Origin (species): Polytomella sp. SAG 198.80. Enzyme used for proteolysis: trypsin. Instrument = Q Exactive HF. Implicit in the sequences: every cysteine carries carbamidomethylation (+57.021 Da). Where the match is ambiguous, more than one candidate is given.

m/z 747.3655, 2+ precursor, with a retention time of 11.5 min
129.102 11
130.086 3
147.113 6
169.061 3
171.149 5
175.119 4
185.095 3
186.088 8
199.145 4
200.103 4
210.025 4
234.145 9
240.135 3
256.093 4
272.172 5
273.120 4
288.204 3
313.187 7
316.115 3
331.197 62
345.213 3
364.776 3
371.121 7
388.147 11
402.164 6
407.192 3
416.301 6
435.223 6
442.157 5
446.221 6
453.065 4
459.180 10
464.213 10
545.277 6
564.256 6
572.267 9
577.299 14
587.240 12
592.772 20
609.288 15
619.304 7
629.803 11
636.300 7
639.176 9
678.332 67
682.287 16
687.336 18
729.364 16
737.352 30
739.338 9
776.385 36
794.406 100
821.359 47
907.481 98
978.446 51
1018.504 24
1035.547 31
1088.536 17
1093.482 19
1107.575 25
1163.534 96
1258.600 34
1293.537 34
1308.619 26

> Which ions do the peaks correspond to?
794.406 [y7], 907.481 [y8], 1163.534 [b11], 331.197 [y3], 1035.547 [y9], 609.288 [y5], 587.240 [b6], 388.147 [b4], 129.102 [y1-H2O], 464.213 [internal GKYD], 459.180 [b5], 739.338 [b8-H2O], 234.145 [y2], 186.088 [b2], 313.187 [y3-H2O], 371.121 [b4-NH3], 147.113 [y1], 545.277 [y10-NH3++], 446.221 [y4], 402.164 [internal SDAQ], 442.157 [b5-NH3], 273.120 [b3], 200.103 [internal AQ], 256.093 [b3-NH3], 407.192 [internal KYD], 130.086 [y1-NH3], 169.061 [b2-NH3]

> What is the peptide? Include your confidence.
ANSDAQLGKYDPSK (confidence 0.99)

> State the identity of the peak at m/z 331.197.
The signal at m/z 331.197 corresponds to y3, namely the last 3 residues (PSK), charge 1+.

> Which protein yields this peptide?
Fructose-bisphosphate aldolase (PPAR00522_LOCUS4779, A0A7S0USX9, Polytomella parva), residues 191 to 204.